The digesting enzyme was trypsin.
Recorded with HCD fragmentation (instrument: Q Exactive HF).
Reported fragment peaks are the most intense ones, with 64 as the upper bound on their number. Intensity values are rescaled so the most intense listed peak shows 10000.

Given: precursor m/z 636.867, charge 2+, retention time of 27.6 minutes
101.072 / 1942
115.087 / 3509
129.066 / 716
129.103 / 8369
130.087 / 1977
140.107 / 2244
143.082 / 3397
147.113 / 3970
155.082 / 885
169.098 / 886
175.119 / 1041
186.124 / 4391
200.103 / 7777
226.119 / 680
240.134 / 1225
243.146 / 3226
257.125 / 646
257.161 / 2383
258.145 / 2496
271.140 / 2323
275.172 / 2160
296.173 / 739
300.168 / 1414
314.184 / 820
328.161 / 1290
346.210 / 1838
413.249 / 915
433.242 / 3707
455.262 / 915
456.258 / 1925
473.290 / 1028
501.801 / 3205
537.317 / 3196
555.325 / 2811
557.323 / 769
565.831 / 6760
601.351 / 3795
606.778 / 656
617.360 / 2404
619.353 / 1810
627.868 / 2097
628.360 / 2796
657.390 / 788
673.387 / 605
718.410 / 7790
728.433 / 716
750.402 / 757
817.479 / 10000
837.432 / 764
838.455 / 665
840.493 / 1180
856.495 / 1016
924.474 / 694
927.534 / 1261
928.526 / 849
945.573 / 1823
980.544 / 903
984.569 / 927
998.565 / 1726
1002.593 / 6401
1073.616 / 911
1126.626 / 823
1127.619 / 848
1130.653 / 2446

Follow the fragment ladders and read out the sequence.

Charge 2+ and m/z 636.867 put the neutral mass of the precursor at 1271.719 Da.

y ions read from the C-terminal end; the starting point is water plus a proton (19.018):
y1 147.113: +128.095 = K
y2 275.172: +128.059 = Q
y3 346.210: +71.038 = A
y4 433.242: +87.032 = S
y ion 617.360: +184.118 = a gap consistent with A + L/I
y ion 718.410: +101.050 = T
y ion 817.479: +99.069 = V
y ion 945.573: +128.094 = K
y ion 1002.593: +57.020 = G
y ion 1130.653: +128.060 = a gap consistent with Q, or A + G
From the final y ion to the whole peptide (MH+): 142.07 = tentatively A + A

b series, reading in from the N-terminus, initial value a proton (1.007):
b2 143.082: +142.075 = tentatively A + A
b3 200.103: +57.021 = G
b4 271.140: +71.037 = A
b5 328.161: +57.021 = G
b6 456.258: +128.097 = K
b7 555.325: +99.067 = V
b ion 840.493: +285.168 = a gap, not read here
b ion 927.534: +87.041 = S
b ion 998.565: +71.031 = A
b ion 1126.626: +128.061 = Q
From the final b ion to the whole peptide (MH+ minus water): 128.09 = K

Partial sequence: {142.075}GAGKVT{184.118}SAQK.

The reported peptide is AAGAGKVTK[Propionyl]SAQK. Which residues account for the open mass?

- AA: calculated 142.074, observed 142.075
- K[Propionyl]: calculated 184.121, observed 184.118
The peptide's calculated mass is 1271.720 Da.

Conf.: 90%
Fragment assignments: y(7) = 817.479, y(1)-H2O = 129.103, y(6) = 718.410, b(3) = 200.103, y(11)++ = 565.831, y(9) = 1002.593, internal GK = 186.124, y(1) = 147.113, y(12)++ = 601.351, y(4) = 433.242, a(2) = 115.087, b(2) = 143.082, a(4) = 243.146, y(9)++ = 501.801, y(10)++ = 537.317, b(7) = 555.325, p-NH3++ = 628.360, y(2)-NH3 = 258.145, y(11) = 1130.653, y(5) = 617.360, y(2)-H2O = 257.161, b(4) = 271.140, y(2) = 275.172, p-H2O++ = 627.868, y(1)-NH3 = 130.087, immonium Q = 101.072, b(6) = 456.258, y(3) = 346.210, y(8) = 945.573, b(11) = 998.565, a(5) = 300.168, b(5) = 328.161, b(10) = 927.534, b(9) = 840.493, y(8)++ = 473.290, b(10)-H2O++ = 455.262, b(11)-H2O = 980.544, b(12) = 1126.626, internal GAGK = 314.184, y(11)-NH3++ = 557.323, internal AG = 129.066, internal AGAG = 257.125